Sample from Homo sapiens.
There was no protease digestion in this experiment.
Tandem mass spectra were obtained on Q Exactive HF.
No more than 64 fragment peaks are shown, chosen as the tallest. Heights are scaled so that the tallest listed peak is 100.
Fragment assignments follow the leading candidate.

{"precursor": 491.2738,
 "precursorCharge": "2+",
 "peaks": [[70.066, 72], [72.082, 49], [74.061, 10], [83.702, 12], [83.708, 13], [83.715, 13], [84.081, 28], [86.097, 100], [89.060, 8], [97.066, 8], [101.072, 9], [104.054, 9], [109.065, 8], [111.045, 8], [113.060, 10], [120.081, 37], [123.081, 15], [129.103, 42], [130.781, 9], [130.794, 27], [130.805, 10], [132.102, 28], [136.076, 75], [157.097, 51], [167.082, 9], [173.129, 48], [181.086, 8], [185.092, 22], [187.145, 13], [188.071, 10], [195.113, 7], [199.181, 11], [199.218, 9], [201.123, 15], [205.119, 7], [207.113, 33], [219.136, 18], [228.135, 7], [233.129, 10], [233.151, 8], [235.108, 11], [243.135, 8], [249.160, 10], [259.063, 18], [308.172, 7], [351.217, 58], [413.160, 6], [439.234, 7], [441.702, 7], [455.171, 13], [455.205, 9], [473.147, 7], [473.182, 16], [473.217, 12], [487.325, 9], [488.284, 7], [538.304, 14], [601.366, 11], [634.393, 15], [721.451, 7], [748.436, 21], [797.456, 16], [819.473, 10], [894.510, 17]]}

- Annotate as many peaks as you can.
  132.102 (y(1)), 487.325 (y(4)), 634.393 (y(5)), 797.456 (y(6)), 894.510 (y(7)), 185.092 (b(2)), 243.135 (y(2)-NH3), 167.082 (b(2)-H2O), 157.097 (a(2)), 228.135 (int. VQ), 439.234 (int. YFK), 538.304 (int. YFKV), 70.066 (immonium P), 72.082 (immonium V), 84.081 (immonium K-NH3), 86.097 (immonium L/I), 101.072 (immonium Q), 120.081 (immonium F), 136.076 (immonium Y)

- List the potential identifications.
  SPYFKVQL, 0.99

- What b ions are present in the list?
  b2.